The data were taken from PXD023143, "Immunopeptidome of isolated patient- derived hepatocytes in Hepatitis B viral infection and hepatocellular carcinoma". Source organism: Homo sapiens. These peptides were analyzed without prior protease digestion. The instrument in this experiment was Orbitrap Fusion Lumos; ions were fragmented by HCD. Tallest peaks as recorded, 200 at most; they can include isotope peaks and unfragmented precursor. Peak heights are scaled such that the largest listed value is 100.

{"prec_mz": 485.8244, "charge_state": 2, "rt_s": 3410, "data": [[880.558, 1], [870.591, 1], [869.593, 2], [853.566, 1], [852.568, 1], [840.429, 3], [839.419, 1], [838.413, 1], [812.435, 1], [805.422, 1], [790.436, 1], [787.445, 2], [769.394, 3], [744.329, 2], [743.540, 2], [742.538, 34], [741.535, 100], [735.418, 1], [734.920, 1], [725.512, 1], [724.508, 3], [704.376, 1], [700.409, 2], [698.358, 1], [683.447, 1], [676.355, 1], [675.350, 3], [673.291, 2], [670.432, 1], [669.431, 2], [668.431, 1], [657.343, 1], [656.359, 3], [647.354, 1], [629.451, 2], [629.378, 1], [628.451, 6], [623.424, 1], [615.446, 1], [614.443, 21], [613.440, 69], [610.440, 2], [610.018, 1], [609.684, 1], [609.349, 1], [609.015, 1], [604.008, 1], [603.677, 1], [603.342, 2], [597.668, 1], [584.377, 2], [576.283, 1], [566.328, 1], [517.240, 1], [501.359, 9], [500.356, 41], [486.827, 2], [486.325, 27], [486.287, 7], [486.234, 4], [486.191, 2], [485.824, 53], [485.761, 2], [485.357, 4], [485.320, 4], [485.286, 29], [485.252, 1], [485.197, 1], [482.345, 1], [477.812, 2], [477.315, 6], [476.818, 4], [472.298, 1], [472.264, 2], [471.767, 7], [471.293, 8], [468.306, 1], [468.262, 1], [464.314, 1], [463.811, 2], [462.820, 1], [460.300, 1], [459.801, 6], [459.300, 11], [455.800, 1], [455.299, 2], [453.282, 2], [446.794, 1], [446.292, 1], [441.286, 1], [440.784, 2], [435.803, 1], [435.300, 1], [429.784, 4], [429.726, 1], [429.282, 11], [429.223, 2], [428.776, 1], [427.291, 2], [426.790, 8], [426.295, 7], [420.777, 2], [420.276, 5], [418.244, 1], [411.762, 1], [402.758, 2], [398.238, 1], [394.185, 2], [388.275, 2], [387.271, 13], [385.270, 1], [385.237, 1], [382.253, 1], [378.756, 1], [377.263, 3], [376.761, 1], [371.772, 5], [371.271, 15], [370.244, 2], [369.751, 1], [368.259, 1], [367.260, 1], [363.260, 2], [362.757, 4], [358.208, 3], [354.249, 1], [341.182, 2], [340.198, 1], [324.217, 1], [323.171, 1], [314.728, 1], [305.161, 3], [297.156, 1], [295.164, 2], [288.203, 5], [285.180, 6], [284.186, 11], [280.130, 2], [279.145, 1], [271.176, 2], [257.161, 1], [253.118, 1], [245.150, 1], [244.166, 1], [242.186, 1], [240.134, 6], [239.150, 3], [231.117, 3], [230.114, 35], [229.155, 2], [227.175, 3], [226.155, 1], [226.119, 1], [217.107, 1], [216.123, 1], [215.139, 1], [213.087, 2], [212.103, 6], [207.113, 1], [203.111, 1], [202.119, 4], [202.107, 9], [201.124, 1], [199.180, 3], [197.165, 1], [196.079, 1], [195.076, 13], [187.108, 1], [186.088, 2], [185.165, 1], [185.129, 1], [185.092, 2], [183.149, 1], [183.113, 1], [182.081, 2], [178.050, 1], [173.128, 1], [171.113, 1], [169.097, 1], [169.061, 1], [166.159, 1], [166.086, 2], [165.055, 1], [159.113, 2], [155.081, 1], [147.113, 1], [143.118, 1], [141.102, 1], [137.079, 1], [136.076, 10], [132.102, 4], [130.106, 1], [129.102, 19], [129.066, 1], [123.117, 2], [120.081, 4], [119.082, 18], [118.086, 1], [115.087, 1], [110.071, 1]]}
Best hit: TQKLLVRL
Est. probability: 0.99
Modified residues: none; Elemental formula: C44H83N13O11; Calculated mass: 969.6335 Da; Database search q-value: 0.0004; Source protein: Phenazine biosynthesis-like domain-containing protein (PBLD, P30039); Observed mass: 969.634 Da; Residues whose order the peaks leave open: none
Fragment matches: y1 at 132.102, internal LL-CO at 199.180, a2 at 202.119, b2-H2O at 212.103, b2-NH3 at 213.087, internal LL at 227.175, b2 at 230.114, b2+i at 231.117, internal KL at 242.186, internal QK at 257.161, y2-NH3 at 271.176, y2 at 288.203, b3-H2O at 340.198, b3-NH3 at 341.182, b3 at 358.208, y6-NH3²⁺ at 362.757, y6-NH3²⁺+i at 363.260, y3-NH3 at 370.244, y6²⁺ at 371.271, y6²⁺+i at 371.772, y3 at 387.271, y3+i at 388.275, b7-NH3²⁺ at 411.762, b7²⁺ at 420.276, b7²⁺+i at 420.777, y7-NH3²⁺ at 426.790, y7-NH3²⁺+i at 427.291, y7²⁺ at 435.300, y7²⁺+i at 435.803, b4-H2O at 453.282, b4 at 471.293, b4+i at 472.298, p-H2O²⁺ at 476.818, p-NH3²⁺ at 477.315, p-NH3²⁺+i at 477.812, y4-H2O at 482.345, p²⁺ at 485.824, y4 at 500.356, y4+i at 501.359, b5 at 584.377, y5 at 613.440, y5+i at 614.443, y5+2i at 615.446, b6 at 683.447, y6-NH3 at 724.508, y6-NH3+i at 725.512, y6 at 741.535, y6+i at 742.538, y6+2i at 743.540, y7-NH3 at 852.568, y7-NH3+i at 853.566, y7 at 869.593, y7+i at 870.591